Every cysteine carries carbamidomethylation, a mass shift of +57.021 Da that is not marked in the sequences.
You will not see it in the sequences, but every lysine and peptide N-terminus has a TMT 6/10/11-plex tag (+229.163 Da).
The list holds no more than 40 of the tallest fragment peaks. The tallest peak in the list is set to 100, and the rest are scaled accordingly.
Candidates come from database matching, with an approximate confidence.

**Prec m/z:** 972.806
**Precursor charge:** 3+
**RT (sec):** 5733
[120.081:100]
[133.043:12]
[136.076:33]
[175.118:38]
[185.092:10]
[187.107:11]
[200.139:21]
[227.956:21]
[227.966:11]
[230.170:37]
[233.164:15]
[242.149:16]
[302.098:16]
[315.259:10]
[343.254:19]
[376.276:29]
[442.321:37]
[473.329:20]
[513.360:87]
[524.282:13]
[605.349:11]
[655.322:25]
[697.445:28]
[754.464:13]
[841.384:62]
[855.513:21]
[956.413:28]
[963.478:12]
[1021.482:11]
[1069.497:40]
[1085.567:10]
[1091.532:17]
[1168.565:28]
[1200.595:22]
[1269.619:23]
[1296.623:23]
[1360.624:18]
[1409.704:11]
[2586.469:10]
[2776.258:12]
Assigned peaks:
175.12  y(1) +R
524.28  y(4) +YSV
655.32  y(5) +M
841.38  y(7) +GE
956.41  y(8) +D
1069.50  y(9) +I
1168.57  y(10) +V
1296.62  y(11) +Q
1409.70  y(12) +I
343.25  b(1) +I
442.32  b(2) +V
513.36  b(3) +A
697.45  b(5) +PS
754.46  b(6) +G
855.51  b(7) +T
1085.57  b(9) +DD
1200.60  b(10) +D
1360.62  b(11) +C
315.26  a(1)
185.09  internal PS
187.11  internal SV
242.15  internal IQ
302.10  internal DGE
120.08  imm. F
133.04  imm. C(cam)
136.08  imm. Y
230.17  whole tag
Peptide call: IVAPSGTDDDCFIQVIDGEMYSVR
Conf.: high
Theoretical neutral mass: 2915.3884 Da
Cleavages seen: 18 of 23
Precursor neutral mass: 2915.396 Da
Residues the ladder does not order: P4-S5, G18-E19, Y21-V23

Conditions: This one is from Drosophila melanogaster. Sample details: material: embryos; time: 18-24 h after egg laying; extract: anti-HA immunoprecipitation; mixed conditions: BRWD3-HA IP and Oregon-R control IP, 3 replicates each. The protease used was trypsin. Spectra from Orbitrap Fusion, fragmentation method HCD.